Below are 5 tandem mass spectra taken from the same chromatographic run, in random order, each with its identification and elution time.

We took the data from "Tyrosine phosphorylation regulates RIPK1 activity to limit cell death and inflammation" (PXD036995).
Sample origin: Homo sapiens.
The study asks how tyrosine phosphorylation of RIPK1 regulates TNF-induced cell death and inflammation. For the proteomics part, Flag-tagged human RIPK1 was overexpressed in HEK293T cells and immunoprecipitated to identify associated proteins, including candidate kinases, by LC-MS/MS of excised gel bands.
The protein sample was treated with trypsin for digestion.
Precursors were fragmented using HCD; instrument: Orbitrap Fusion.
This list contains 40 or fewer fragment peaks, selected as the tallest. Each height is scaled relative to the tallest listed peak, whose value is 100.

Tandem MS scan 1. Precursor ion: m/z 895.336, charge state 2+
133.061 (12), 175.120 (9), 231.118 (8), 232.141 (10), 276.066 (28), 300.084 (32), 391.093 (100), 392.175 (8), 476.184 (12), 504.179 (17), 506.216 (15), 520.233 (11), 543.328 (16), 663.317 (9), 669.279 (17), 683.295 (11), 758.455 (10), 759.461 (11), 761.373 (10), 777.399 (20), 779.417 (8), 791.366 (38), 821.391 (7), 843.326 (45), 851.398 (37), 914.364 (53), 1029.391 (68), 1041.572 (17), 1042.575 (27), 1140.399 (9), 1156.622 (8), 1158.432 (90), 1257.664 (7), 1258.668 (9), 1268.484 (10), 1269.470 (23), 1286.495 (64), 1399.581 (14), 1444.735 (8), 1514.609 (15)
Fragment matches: y1 +R (175.120) | y2 +G (232.141) | y3 +C[Carbamidomethyl] (392.175) | y4 +N (506.216) | y5 +Y (669.279) | y6 +C[Propionamide] (843.326) | y7 +A (914.364) | y8 +D (1029.391) | y9 +E (1158.432) | y10 +Q (1286.495) | y11 +L (1399.581) | y12 +D (1514.609) | b2 +DC[Carbamidomethyl] (276.066) | b3 +D (391.093) | b4 +L (504.179) | y10-18 (1268.484) | y10-17 (1269.470) | a4 (476.184)
Top candidate: DC[Carbamidomethyl]DLQEDAC[Propionamide]YNC[Carbamidomethyl]GR [very likely]
tR = 36.6 min

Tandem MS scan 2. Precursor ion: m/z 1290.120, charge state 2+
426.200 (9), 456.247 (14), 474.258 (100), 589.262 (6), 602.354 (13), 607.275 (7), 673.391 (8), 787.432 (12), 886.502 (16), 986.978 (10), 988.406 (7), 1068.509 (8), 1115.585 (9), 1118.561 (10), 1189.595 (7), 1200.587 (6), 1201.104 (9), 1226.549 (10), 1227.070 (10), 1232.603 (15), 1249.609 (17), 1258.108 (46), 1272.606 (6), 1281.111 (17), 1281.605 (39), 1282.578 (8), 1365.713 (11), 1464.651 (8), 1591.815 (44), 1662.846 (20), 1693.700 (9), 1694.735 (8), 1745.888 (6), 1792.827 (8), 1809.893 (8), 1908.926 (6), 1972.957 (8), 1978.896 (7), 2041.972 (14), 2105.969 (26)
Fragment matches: y4 (474.258) | y5 +K (602.354) | y6 +A (673.391) | y7 +N (787.432) | y8 +V (886.502) | y10 +ND (1115.585) | y12 +HL (1365.713) | y14 +PE (1591.815) | y15 +A (1662.846) | y16 +M[Oxidation] (1809.893) | y17 +Y (1972.957) | y17^2 (986.978) | y18^2 +Y (1068.509) | y22^2 (1232.603) | b6 (607.275) | b9 +YM[Oxidation]A (988.406) | b13 (1464.651) | b19 (2105.969) | y4-18 (456.247) | y16-64 (1745.888) | b5-18 (426.200) | b6-18 (589.262) | b19-64 (2041.972) | p-64^2 (1258.108) | p-18^2 (1281.111) | p-17^2 (1281.605)
Top candidate: N[Deamidated]GGTLYYM[Oxidation]APEHLNDVNAKPTEK [near certain]
tR = 45.1 min

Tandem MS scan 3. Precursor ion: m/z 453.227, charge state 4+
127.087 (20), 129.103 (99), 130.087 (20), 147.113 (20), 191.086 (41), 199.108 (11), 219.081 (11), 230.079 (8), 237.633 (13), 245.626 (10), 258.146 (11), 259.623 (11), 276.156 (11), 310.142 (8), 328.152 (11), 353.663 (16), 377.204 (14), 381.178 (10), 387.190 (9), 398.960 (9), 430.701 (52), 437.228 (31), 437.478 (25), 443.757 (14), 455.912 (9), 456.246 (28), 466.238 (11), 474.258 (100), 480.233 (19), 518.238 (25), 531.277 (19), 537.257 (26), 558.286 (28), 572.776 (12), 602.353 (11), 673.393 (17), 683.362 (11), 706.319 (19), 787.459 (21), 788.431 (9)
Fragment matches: y1 +K (147.113) | y2 +E (276.156) | y3 +T (377.204) | y4 +P (474.258) | y4^2 (237.633) | y5 +K (602.353) | y6 +A (673.393) | y8^2 +VN (443.757) | y10^2 +ND (558.286) | y12^2 +HL (683.362) | y12^3 (455.912) | y14^3 +PE (531.277) | b2 +M[Oxidation]A (219.081) | y1-18 (129.103) | y1-17 (130.087) | y2-18 (258.146) | y4-18 (456.246) | b4-64 (381.178) | b5-64 (518.238) | a2 (191.086) | p-64^4 (437.228) | int. PT (199.108) | int. ND (230.079) | int. PTE-18 (310.142) | int. PTE (328.152) | int. PEHLND (706.319) | p-64^4+i (437.478)
Top candidate: M[Oxidation]APEHLNDVNAKPTEK [very likely]
tR = 28.4 min

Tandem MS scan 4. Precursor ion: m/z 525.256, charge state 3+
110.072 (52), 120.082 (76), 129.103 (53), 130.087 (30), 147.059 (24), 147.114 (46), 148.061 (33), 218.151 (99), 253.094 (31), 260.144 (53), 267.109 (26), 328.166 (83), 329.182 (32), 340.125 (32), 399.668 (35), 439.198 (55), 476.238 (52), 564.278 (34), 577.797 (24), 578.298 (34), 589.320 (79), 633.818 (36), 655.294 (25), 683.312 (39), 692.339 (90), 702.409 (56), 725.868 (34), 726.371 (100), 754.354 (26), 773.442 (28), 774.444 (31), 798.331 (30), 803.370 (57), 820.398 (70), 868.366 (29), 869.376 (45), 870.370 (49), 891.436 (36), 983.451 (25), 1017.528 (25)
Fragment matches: y1 +E (148.061) | y4 +RPY (564.278) | y5 +Q (692.339) | y6 +Q (820.398) | y7 +A (891.436) | b4 (439.198) | b6 +PF (683.312) | b7 +A (754.354) | y6-17 (803.370) | int. SHD (340.125) | imm(H) (110.072) | imm(F) (120.082)
Top candidate: VSHDPFAQQRPYE [near certain]
tR = 35.3 min

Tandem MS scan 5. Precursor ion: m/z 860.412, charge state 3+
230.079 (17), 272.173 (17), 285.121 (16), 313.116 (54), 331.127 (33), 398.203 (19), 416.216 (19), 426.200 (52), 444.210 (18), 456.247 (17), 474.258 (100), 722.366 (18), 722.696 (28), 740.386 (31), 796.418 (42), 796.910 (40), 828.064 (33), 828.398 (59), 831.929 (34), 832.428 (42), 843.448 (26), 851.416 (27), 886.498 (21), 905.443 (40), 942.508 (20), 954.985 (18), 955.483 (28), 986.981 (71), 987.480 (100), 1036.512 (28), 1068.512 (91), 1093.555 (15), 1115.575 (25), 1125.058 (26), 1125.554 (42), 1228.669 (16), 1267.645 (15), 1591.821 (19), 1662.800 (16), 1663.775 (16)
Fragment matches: y4 (474.258) | y8 (886.498) | y10 +ND (1115.575) | y11 +L (1228.669) | y14 +PEH (1591.821) | y14^2 (796.418) | y15^2 +A (831.929) | y16^2 +M[Oxidation] (905.443) | y17^2 +Y (986.981) | y18^2 +Y (1068.512) | y19^2 +L (1125.058) | b3 +N[Deamidated]GG (230.079) | b4 +T (331.127) | b5 +L (444.210) | y4-18 (456.247) | y17-64^2 (954.985) | y18-64^2 (1036.512) | b4-18 (313.116) | b5-18 (426.200) | a5 (416.216) | y15^2+i (832.428) | y17-64^2+i (955.483) | y17^2+i (987.480) | y19^2+i (1125.554)
Top candidate: N[Deamidated]GGTLYYM[Oxidation]APEHLNDVNAKPTEK [very likely]
tR = 50.6 min